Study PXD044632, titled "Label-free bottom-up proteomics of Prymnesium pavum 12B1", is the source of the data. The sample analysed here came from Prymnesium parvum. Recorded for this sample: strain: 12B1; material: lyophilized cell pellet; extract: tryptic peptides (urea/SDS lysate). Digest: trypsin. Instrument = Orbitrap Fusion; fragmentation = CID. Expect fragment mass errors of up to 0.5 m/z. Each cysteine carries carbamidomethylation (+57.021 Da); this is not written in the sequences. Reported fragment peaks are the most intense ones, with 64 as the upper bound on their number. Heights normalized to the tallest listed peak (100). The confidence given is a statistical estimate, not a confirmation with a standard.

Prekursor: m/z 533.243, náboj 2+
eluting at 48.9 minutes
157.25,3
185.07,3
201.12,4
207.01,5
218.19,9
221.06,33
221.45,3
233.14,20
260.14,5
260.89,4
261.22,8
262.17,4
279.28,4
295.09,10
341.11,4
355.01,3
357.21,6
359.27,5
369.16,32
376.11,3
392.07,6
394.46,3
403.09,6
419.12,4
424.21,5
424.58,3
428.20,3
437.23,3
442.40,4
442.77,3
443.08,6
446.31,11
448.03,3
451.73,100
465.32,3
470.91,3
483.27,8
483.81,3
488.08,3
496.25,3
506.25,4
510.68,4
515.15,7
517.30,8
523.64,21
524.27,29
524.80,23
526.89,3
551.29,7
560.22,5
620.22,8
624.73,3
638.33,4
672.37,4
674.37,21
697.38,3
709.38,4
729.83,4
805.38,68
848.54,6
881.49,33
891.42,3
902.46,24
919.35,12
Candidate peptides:
#1 YPMNNPMAK	99%
Monoisotopic mass: 1064.4783 Da | Matched intensity: 49% | Cleavages seen: 7 of 8 | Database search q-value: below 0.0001 | Protein match: glutathione transferase (AB1Y20_009985, A0AB34K642) | Location: 217-225 | Precursor neutral mass: 1064.471 Da | Stretches of unproven order: P6-M7
Identified fragments: 218.19 y2, 446.31 y4, 674.37 y6, 805.38 y7, 902.46 y8, 451.73 y8²⁺, 261.22 b2, 506.25 b4, 620.22 b5, 919.35 b8, 201.12 y2-NH3, 233.14 a2, 891.42 a8, 524.27 p-H2O²⁺